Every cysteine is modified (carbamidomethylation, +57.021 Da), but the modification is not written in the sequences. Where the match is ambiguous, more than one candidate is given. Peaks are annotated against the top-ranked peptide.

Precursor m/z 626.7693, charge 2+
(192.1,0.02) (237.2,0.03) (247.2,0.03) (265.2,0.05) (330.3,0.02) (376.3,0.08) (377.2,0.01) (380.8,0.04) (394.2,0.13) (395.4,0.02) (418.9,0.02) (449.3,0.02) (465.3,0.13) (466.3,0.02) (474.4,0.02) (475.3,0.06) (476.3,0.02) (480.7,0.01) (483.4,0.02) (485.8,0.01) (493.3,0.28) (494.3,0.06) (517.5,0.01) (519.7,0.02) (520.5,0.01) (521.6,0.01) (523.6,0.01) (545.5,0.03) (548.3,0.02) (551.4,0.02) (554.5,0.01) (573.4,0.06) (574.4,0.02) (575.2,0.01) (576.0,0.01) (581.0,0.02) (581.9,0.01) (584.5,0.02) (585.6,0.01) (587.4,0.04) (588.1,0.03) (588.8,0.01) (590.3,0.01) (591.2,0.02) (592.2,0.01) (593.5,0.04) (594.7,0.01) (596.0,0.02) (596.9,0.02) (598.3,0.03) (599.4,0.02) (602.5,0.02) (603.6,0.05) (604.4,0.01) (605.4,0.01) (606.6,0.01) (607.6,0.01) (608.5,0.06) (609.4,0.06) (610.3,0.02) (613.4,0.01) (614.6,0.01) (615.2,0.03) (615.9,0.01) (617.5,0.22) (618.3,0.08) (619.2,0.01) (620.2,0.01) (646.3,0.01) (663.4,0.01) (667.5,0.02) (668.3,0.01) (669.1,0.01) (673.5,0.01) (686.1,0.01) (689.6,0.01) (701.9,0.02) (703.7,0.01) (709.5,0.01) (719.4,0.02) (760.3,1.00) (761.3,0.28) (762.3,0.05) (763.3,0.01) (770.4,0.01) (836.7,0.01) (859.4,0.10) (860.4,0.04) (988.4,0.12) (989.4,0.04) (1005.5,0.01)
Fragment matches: y6 at 760.3, y6(2+) at 380.8, y7 at 859.4, y8 at 988.4, y9(2+) at 545.5, b2 at 265.2, b3 at 394.2, b4 at 493.3, b2-H2O at 247.2, b3-H2O at 376.3, b4-H2O at 475.3, a2 at 237.2, a4 at 465.3, precursor-H2O(2+) at 617.5, b3-H2O 13C at 377.2, b3 13C at 395.4, b4-H2O 13C at 476.3, b4 13C at 494.3, y6 13C at 761.3, y7 13C at 860.4, y8 13C at 989.4
Assignment: YTEVPDDEER
Estimated confidence: 99%
Modifications: none; Formula: C52H77N13O23; Calculated mass: 1251.5255 Da; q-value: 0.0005; Order not shown by the fragments: P5-R10

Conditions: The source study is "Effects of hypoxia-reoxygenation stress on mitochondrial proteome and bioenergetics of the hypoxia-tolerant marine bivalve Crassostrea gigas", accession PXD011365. Sample source (organism): Magallana gigas. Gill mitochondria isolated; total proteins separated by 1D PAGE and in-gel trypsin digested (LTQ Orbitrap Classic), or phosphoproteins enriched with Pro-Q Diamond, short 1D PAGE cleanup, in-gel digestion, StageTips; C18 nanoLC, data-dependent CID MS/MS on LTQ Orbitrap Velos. Conditions of this sample: material: gill mitochondria; extract: phosphoprotein-enriched mitochondrial proteins. Enzyme used for proteolysis: trypsin. Fragment m/z values are accurate only to about 0.5.